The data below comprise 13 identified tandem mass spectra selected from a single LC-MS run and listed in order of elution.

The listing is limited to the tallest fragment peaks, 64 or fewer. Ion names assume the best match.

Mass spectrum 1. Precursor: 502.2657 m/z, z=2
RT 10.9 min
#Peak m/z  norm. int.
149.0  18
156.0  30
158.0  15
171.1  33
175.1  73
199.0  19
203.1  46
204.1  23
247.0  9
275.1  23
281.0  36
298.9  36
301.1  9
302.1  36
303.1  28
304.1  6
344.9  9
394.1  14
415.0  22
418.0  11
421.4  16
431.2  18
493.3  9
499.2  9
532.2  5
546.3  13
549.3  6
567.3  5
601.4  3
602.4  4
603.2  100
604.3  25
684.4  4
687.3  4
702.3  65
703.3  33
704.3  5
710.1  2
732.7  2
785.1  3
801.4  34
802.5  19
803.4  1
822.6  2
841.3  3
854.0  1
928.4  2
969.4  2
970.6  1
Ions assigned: y7 = 603.2; a2 = 175.1; y8 = 702.3; b2 = 203.1; b3 = 302.1; y9 = 801.4; y8 isotope = 703.3; y3 = 303.1; y7 isotope = 604.3; y2 = 204.1; y9 isotope = 802.5; y5 = 431.2; y6 = 546.3; precursor-H2O 2+ = 493.3; y8-H2O = 684.4
Plausible peptides: {"CVVVGDGAVGK": "90%"}

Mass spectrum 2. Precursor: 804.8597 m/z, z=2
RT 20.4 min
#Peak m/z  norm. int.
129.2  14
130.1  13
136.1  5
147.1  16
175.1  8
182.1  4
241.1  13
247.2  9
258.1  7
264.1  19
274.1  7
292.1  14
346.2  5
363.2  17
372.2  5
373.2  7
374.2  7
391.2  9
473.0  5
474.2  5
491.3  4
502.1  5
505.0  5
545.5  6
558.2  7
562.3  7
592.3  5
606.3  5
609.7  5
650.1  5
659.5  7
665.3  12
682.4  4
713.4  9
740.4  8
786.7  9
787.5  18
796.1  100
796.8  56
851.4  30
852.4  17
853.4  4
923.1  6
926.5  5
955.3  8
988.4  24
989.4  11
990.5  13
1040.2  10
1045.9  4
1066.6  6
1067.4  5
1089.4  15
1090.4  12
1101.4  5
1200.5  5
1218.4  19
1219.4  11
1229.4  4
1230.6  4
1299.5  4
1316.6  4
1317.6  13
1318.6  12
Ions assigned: precursor-H2O 2+ = 796.1; precursor-NH3 2+ = 796.8; y7 = 851.4; y8 = 988.4; y10 = 1218.4; a2 = 264.1; y7 isotope = 852.4; y3 or a3 = 363.2; y1 = 147.1; y9 = 1089.4; b2 = 292.1; y11 = 1317.6; y11 isotope = 1318.6; y9 isotope = 1090.4; y6 = 665.3; y10 isotope = 1219.4; y8 isotope = 989.4; b3 = 391.2; y5 = 562.3; b2-H2O = 274.1; b3-H2O = 373.2; y2-H2O = 258.1; y9 2+ = 545.5; y3-NH3 = 346.2; immonium Y = 136.1; b7-H2O = 926.5; b9-NH3 = 1101.4; y10-H2O = 1200.5; y10 2+ = 609.7; b4-H2O = 502.1; b10-NH3 = 1229.4; b11-NH3 = 1316.6; y11-H2O = 1299.5; b10-NH3 isotope = 1230.6; y4 = 491.3
Plausible peptides: {"QYVETHWCAQSEK": "90%"}
From protein: Importin-9 (IPO9, Q96P70)
Taxon: Homo sapiens

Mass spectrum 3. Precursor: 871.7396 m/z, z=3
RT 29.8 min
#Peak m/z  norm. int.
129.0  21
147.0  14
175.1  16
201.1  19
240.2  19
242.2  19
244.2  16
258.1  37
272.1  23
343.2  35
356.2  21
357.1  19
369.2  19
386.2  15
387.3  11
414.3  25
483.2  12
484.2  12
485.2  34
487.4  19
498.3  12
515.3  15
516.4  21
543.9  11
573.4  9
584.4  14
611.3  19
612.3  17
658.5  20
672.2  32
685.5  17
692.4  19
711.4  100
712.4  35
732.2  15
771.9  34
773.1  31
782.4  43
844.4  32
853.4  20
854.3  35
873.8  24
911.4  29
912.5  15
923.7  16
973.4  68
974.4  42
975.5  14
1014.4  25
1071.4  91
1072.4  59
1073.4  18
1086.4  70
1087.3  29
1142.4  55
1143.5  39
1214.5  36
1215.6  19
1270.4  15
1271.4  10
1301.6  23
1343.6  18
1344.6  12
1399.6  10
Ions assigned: y7 = 711.4; y11 = 1071.4; b12 = 1086.4; b11 = 973.4; y11 isotope = 1072.4; y12 = 1142.4; y8 = 782.4; b11 isotope = 974.4; y12 isotope = 1143.5; b13 = 1214.5; y7 isotope = 712.4; y3 or b3 = 343.2; b16 2+ = 771.9; y5 or b5 = 485.2; b14 2+ = 672.2; b10 = 844.4; b12 isotope = 1087.3; y9 = 911.4; y4 = 414.3; y10 = 1014.4; y2 = 272.1; y7 2+ = 356.2; a1 = 129.0; b13 isotope = 1215.6; b11 2+ = 487.4; b7-H2O = 611.3; b14 = 1343.6; y1 = 175.1; a4 = 386.2; y9 isotope = 912.5; y13 = 1270.4; b14 isotope = 1344.6; b12 2+ = 543.9; y14 = 1399.6; y13 isotope = 1271.4
Plausible peptides: {"RGEAASGSGAELQEQAGCEAPEAAAPR": "90%"}
From protein: Protein FAM8A1 (FAM8A1, Q9UBU6)
Taxon: Homo sapiens

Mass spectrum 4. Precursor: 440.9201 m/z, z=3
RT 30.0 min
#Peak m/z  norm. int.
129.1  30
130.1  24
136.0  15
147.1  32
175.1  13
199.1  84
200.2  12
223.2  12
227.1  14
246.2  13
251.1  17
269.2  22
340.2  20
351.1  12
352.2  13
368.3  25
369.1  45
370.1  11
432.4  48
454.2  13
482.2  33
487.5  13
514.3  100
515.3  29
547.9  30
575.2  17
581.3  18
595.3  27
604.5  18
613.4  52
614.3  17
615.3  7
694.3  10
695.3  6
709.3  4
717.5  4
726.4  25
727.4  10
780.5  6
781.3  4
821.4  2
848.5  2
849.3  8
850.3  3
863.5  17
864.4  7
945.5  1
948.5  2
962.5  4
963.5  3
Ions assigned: y5 = 514.3; a2 = 199.1; y6 = 613.4; y8 2+ = 432.4; y1 = 147.1; y10 2+ = 547.9; y1-H2O = 129.1; y5 isotope = 515.3; b5 = 595.3; y7 = 726.4; y11 2+ = 604.5; y6 isotope = 614.3; y8 = 863.5; b2 = 227.1; y2 = 246.2; y7 isotope = 727.4; y8 isotope = 864.4; y7-NH3 = 709.3
Plausible peptides: {"LICQHIVPGNVK": "90%"}
From protein: Midasin (MDN1, Q9NU22)
Taxon: Homo sapiens

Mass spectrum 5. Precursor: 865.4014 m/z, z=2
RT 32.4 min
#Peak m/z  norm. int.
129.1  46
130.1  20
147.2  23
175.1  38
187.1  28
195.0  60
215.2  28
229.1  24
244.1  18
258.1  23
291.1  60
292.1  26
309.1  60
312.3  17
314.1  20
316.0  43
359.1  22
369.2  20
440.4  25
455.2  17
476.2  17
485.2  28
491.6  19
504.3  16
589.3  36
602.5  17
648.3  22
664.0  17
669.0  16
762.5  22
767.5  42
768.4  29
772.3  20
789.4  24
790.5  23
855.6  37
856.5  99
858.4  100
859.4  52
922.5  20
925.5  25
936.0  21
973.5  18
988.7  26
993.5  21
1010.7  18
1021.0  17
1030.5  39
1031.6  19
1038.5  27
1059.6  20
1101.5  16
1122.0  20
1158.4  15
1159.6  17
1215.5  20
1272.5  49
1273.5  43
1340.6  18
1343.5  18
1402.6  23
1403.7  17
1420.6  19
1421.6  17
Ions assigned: y10 = 858.4; precursor-H2O 2+ = 856.5; y10 isotope = 859.4; y16 = 1272.5; y16 isotope = 1273.5; b3 = 316.0; y12 = 1030.5; y1 = 175.1; y2-NH3 = 215.2; b2 = 229.1; a4 = 359.1; y8 = 648.3; y15 = 1215.5; b4-H2O = 369.2; y12 isotope = 1031.6; y11 = 973.5; y17 = 1343.5; y13 = 1101.5; y14 = 1158.4
Plausible peptides: {"VESAAGGGAGDPLGGACAGGR": "90%"}
From protein: SH2 domain-containing adapter protein B (SHB, Q15464)
Taxon: Homo sapiens

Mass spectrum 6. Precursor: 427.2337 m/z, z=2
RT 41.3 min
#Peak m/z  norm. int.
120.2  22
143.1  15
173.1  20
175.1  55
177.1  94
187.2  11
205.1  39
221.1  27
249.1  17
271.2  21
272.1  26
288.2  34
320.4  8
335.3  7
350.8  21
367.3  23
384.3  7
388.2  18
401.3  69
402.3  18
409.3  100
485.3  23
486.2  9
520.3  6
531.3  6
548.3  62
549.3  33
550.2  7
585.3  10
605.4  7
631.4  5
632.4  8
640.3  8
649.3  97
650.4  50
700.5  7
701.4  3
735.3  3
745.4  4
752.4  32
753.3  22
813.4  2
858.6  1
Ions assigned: y5 = 649.3; a2 = 177.1; y3 = 401.3; y4 = 548.3; y1 = 175.1; y5 isotope = 650.4; b2 = 205.1; y2 = 288.2; y6 = 752.4; immonium F = 120.2; y2-NH3 = 271.2; y3 isotope = 402.3; b2-H2O = 187.2; y5-NH3 = 632.4; y3-NH3 = 384.3; y4-NH3 = 531.3; y5-H2O = 631.4
Plausible peptides: {"TCTFILR": "90%"}
From protein: T-complex protein 1 subunit eta (CCT7, Q99832)
Taxon: Homo sapiens

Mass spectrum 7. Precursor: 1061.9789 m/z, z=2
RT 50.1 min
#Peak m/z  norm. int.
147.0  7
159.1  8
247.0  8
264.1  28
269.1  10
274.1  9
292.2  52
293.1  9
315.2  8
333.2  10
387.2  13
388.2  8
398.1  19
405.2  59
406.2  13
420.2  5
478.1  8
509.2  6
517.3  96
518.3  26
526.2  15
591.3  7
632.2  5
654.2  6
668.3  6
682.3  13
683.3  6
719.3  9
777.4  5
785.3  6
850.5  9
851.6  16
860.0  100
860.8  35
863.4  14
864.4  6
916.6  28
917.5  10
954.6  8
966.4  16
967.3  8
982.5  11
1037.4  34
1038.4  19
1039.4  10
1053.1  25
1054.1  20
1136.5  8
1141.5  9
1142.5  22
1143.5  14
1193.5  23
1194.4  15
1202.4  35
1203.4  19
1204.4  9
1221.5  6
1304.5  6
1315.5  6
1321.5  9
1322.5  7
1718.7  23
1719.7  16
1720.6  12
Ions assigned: y17 2+ = 860.0; y4 = 517.3; b3 = 405.2; b2 = 292.2; y10 = 1037.4; a2 = 264.1; y18 2+ = 916.6; y4 isotope = 518.3; precursor-H2O 2+ = 1053.1; y12 = 1193.5; y17 = 1718.7; y10 isotope = 1038.4; y17 isotope = 1719.7; y9 = 966.4; y12 isotope = 1194.4; y8 = 863.4; b3 isotope = 406.2; b3-H2O = 387.2; y2 = 333.2; y6 = 719.3; y13 = 1321.5; b2-H2O = 274.1; y11 = 1136.5; immonium W = 159.1; y9 isotope = 967.3; y2-H2O = 315.2; y13 isotope = 1322.5; y1 = 147.0; y8 isotope = 864.4; y13-NH3 = 1304.5; b7-NH3 = 785.3; y5 = 632.2; y3 = 420.2
Plausible peptides: {"QYLPGNEQGVACSGSDPSWK": "90%"}
From protein: Probable cytosolic iron-sulfur protein assembly protein CIAO1 (CIAO1, O76071)
Taxon: Homo sapiens

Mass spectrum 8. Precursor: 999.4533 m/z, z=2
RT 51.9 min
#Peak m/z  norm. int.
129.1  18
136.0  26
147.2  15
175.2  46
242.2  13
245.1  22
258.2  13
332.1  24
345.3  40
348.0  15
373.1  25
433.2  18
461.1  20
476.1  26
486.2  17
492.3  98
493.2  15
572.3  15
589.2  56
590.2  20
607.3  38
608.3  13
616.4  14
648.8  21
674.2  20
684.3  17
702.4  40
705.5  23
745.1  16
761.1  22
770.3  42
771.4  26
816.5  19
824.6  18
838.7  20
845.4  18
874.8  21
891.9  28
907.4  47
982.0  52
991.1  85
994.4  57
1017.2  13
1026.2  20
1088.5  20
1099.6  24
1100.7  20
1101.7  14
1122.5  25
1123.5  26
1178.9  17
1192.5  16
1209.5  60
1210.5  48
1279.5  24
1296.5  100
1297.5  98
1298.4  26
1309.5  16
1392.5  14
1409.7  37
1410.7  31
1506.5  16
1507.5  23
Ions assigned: y11 = 1296.5; y11 isotope = 1297.5; y4 = 492.3; y10 = 1209.5; y8 = 994.4; b5 = 589.2; y10 isotope = 1210.5; y7 = 907.4; y1 = 175.2; y6 = 770.3; b6 = 702.4; y3 = 345.3; y5 = 607.3; y12 = 1409.7; y12 isotope = 1410.7; y15 2+ = 891.9; immonium Y = 136.0; y9 = 1122.5; b3 = 332.1; y12 2+ = 705.5; y11 2+ = 648.8; b5 isotope = 590.2; b4 = 461.1; a6 = 674.2; a4 = 433.2; b6-H2O = 684.3; b13 = 1506.5; y10-NH3 = 1192.5; y4 isotope = 493.2; b5-NH3 = 572.3; y5 isotope = 608.3
Plausible peptides: {"LCDEQLSSQSHYDFGLR": "90%"}
From protein: Cytoplasmic dynein 1 heavy chain 1 (DYNC1H1, Q14204)
Taxon: Homo sapiens

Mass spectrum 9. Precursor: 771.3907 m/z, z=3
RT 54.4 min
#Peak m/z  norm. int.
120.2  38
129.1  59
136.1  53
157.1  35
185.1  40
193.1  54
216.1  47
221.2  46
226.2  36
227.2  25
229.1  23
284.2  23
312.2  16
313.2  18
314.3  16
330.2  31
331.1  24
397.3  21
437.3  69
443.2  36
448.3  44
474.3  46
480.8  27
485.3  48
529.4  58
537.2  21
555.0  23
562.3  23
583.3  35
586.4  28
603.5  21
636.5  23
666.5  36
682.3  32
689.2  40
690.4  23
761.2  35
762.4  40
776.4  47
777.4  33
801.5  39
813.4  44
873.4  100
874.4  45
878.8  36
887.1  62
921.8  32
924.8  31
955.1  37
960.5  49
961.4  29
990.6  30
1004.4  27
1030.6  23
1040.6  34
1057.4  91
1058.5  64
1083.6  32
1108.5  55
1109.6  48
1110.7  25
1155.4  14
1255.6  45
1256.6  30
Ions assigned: y8 = 873.4; y10 = 1057.4; y8 2+ = 437.3; y10 isotope = 1058.5; y16 2+ = 887.1; y10 2+ = 529.4; b10 = 1108.5; y9 = 960.5; b10 isotope = 1109.6; b2 = 216.1; y7 = 776.4; y8 isotope = 874.4; b11 = 1255.6; y4 = 448.3; immonium F = 120.2; b4 = 443.2; b20 2+ = 1083.6; b3 = 330.2; b11 isotope = 1256.6; y9 isotope = 961.4; y9 2+ = 480.8; b10 2+ = 555.0
Plausible peptides: {"SQNLPKPLTEFPSPAEQPTCK": "90%"}
From protein: UBX domain-containing protein 8 (UBXN8, O00124)
Taxon: Homo sapiens

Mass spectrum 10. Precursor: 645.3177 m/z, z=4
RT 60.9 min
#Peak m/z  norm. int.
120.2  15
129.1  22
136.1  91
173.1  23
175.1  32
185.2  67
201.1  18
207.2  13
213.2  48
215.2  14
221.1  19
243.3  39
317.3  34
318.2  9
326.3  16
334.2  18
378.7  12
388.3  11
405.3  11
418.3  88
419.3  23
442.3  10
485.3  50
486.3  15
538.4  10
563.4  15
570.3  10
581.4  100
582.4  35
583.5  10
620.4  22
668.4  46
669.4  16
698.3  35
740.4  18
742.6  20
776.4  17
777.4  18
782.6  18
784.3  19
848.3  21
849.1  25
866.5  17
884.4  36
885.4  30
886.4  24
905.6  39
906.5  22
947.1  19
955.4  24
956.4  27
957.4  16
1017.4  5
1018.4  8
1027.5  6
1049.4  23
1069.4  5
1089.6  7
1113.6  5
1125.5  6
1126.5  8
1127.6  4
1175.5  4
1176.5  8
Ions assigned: y5 = 581.4; immonium Y = 136.1; y4 = 418.3; a2 = 185.2; b2 = 213.2; y6 = 668.4; b15 2+ = 905.6; y5 isotope = 582.4; y3 = 317.3; y1 = 175.1; b16 2+ = 956.4; y4 isotope = 419.3; b16-H2O 2+ = 947.1; b12 2+ = 740.4; y14 2+ = 776.4; y8-NH3 = 866.5; b3 = 326.3; y6 isotope = 669.4; y5-H2O = 563.4; y8 2+ = 442.3; b8 = 1027.5
Plausible peptides: {"LVLYQHWSLHDSLCNTSYTAAR": "90%"}
From protein: Cell division control protein 45 homolog (CDC45, O75419)
Taxon: Homo sapiens

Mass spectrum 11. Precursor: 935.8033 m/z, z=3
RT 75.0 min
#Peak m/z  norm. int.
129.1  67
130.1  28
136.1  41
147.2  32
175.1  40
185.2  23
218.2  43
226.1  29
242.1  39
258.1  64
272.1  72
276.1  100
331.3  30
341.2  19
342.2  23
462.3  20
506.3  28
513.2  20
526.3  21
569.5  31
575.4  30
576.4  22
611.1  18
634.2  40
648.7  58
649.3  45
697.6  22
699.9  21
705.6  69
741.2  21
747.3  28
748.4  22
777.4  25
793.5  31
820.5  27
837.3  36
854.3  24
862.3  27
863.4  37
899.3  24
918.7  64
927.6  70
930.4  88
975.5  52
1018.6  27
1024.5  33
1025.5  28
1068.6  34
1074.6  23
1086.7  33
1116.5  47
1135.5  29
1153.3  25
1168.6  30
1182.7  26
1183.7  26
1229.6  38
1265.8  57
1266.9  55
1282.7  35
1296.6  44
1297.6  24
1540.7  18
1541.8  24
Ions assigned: y2 = 276.1; a1 = 129.1; b21 2+ = 1265.8; immonium Y = 136.1; y1 = 175.1; y5 = 634.2; a2 = 242.1; y8 = 1024.5; b18 2+ = 1086.7; b6 = 793.5; y9 2+ = 569.5; b9 = 1168.6; y19-H2O 2+ = 1135.5; y4 = 506.3; y6 = 747.3; y8 isotope = 1025.5; b13 2+ = 777.4
Plausible peptides: {"RLFTFQFNNLGNTDINYIKDDTR": "99%"}
Chemical formula: C125H189N35O39
Theoretical neutral mass: 2804.3882 Da
From protein: Ubiquitin carboxyl-terminal hydrolase 15 (USP15, Q9Y4E8)
Taxon: Homo sapiens
Residues the ladder does not order: R1-Q6, F7-N9, L10-T13, N16-Y17

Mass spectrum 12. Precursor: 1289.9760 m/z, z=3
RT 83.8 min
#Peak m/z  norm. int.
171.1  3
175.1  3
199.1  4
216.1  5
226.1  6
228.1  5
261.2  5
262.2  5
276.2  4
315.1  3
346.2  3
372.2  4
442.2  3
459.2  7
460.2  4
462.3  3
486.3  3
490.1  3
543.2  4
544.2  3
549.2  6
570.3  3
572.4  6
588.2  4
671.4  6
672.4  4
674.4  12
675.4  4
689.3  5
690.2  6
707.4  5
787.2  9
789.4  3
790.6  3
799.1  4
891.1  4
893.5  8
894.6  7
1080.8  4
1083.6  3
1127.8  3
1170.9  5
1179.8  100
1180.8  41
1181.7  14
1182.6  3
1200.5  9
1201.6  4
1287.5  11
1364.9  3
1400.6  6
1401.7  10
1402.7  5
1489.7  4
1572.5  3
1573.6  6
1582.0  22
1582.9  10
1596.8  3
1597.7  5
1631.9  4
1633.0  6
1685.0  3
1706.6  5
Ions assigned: y13 = 1287.5; y12 = 1200.5; b8-NH3 = 787.2; y9 = 893.5; b5 = 459.2; y11 2+ = 572.4; b3-H2O = 226.1; y14 = 1400.6; y5 = 549.2; b7-H2O = 689.3; y2 = 262.2; b7 = 707.4; a3 = 216.1; y32 2+ = 1631.9; b6-H2O = 588.2; b4 = 372.2; y12 isotope = 1201.6; y16 2+ = 799.1; y4 = 462.3; b5-NH3 = 442.2; y16 = 1596.8; y8-NH3 = 789.4; y1 = 175.1
Plausible peptides: {"GSVQSFTPSPVEYHSPGLISNSPVLSGSYSSGISSLSR": "90%"}
Chemical formula: C169H263N45O59
Theoretical neutral mass: 3866.8963 Da
From protein: Dedicator of cytokinesis protein 4 (DOCK4, Q8N1I0)
Taxon: Homo sapiens
Residues the ladder does not order: G1-Q4, P8-S22, P23-V24, S28-Y29, S30-I33, S35-L36

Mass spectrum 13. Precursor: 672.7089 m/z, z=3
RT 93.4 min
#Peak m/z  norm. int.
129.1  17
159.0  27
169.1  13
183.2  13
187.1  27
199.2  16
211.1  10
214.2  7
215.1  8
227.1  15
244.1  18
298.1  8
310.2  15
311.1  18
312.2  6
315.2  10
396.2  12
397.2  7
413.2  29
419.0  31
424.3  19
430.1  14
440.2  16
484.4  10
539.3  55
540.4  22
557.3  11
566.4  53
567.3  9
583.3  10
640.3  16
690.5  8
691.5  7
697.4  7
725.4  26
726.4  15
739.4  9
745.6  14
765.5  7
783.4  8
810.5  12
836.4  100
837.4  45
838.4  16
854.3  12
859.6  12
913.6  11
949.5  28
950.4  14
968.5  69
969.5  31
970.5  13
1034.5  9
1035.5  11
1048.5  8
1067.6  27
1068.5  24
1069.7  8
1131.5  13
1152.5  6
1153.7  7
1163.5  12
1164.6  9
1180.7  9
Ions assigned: y7 = 836.4; b8 = 968.5; b5 = 539.3; y7 isotope = 837.4; b8 isotope = 969.5; y7 2+ = 419.0; y3 = 413.2; y8 = 949.5; b9 = 1067.6; immonium W = 159.0; b6 = 725.4; b5 isotope = 540.4; a1 or y1-H2O = 129.1; y5 = 640.3; b4 = 440.2; b6 isotope = 726.4; b3-NH3 = 310.2; y8 isotope = 950.4; y10 = 1163.5; y3-NH3 = 396.2; b10 = 1180.7; y10 isotope = 1164.6; y6 = 739.4; y9 = 1048.5; a6 = 697.4
Plausible peptides: {"RLGIVWQDVLPVNIYCK": "90%"}
From protein: Centromere/kinetochore protein zw10 homolog (ZW10, O43264)
Taxon: Homo sapiens

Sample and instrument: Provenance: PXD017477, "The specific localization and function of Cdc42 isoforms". Biological source: Homo sapiens. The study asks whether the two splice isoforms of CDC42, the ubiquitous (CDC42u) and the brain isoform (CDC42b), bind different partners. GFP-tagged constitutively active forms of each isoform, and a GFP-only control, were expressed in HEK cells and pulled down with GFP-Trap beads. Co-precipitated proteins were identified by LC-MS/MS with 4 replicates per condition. The sample: strain: HEK; material: cell lysate; extract: GFP-Trap immunoprecipitation, on-bead trypsin/LysC digest; time: 2 days after transfection. The sample was digested using trypsin. Spectra from Orbitrap Fusion, fragmentation method HCD. Fragment masses are of low resolution, good to about 0.5 m/z.